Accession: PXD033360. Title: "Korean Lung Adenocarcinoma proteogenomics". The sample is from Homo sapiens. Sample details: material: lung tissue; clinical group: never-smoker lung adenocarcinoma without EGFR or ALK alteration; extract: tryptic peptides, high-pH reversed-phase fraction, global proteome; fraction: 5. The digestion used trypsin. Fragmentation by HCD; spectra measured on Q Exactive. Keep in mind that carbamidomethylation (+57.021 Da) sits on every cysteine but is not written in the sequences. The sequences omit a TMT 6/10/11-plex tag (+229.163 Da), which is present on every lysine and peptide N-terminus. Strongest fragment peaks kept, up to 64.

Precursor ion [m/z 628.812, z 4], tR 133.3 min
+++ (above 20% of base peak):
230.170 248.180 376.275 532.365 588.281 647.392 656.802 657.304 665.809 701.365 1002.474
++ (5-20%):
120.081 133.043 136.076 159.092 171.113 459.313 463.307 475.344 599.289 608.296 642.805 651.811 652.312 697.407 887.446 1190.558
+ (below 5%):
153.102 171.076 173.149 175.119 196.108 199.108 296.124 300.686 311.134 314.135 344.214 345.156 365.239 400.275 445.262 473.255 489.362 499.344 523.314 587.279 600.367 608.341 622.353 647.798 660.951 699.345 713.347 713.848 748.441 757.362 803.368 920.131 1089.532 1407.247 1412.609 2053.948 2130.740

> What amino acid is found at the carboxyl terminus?
Residue: lysine (K).

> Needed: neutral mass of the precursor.
Take the m/z, subtract 1.00728, multiply what remains by 4, and you get 2511.219 Da.

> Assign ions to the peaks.
376.275 (y1 +K) | 475.344 (y2 +V) | 532.365 (y3 +G) | 647.392 (y4 +D) | 748.441 (y5 +T) | 344.214 (b1 +N) | 473.255 (b2 +E) | 588.281 (b3 +D) | 701.365 (b4 +L) | 887.446 (b5 +W) | 1002.474 (b6 +D) | 445.262 (a2) | 296.124 (internal PTD-H2O) | 314.135 (internal PTD) | 133.043 (imm(C(cam))) | 159.092 (imm(W)) | 230.170 (cleaved tag)

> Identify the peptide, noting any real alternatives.
NEDLWDSM[Oxidation]ASICPTDGVK
Conf.: 90%

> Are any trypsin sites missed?
Count: 0.

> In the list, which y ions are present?
y1, y2, y3, y4 and y5.

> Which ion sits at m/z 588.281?
The peak at m/z 588.281 is the ion b3, which here means the first 3 residues (NED), charge 1+.